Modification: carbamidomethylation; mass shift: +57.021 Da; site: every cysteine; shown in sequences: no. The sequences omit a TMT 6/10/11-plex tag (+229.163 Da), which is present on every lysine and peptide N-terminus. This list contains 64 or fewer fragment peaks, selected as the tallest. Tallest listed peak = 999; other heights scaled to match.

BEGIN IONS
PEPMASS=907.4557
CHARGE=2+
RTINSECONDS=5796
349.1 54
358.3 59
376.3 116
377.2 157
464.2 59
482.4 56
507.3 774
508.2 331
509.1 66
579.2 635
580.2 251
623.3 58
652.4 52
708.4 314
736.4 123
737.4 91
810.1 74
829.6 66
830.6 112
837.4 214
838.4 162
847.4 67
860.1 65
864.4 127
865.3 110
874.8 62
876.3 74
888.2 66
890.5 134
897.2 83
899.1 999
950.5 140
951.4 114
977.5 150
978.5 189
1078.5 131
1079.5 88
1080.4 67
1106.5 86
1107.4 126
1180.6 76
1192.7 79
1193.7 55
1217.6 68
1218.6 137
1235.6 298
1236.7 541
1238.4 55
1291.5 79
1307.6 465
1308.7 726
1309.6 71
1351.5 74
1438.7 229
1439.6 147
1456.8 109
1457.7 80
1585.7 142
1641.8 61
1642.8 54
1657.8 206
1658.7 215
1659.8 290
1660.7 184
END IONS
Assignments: 349.1 is a1, 358.3 is y1-H2O, 376.3 is y1, 377.2 is b1, 464.2 is b2, 507.3 is y2, 508.2 is y2 13C, 579.2 is b3, 580.2 is b3 13C, 708.4 is b4, 736.4 is y4, 837.4 is b5, 847.4 is y5-NH3, 864.4 is y5, 950.5 is b6, 977.5 is y6, 1078.5 is b7, 1079.5 is b7 13C, 1106.5 is y7, 1192.7 is b8, 1193.7 is b8 13C, 1217.6 is y8-H2O, 1218.6 is y8-NH3, 1235.6 is y8, 1307.6 is b9, 1438.7 is b10, 1439.6 is b10 13C
Best candidate: FSDEELQNDMK (99%)
Precursor mass error: -0.1 ppm | Intensity explained: 48% | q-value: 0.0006 | From protein: Uncharacterized protein (PAPYR_829, A0ABQ8UW42) | Location: 762-772 | Organism: Paratrimastix pyriformis

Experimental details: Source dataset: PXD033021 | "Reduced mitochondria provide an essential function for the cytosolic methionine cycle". The material is from Paratrimastix pyriformis. The sample: material: cells; tmt channels: differential centrifugation subcellular fractions (LOPIT). The digestion used trypsin. For these measurements the instrument was Orbitrap Fusion and fragmentation was done by CID. Fragment tolerance: 0.5 m/z.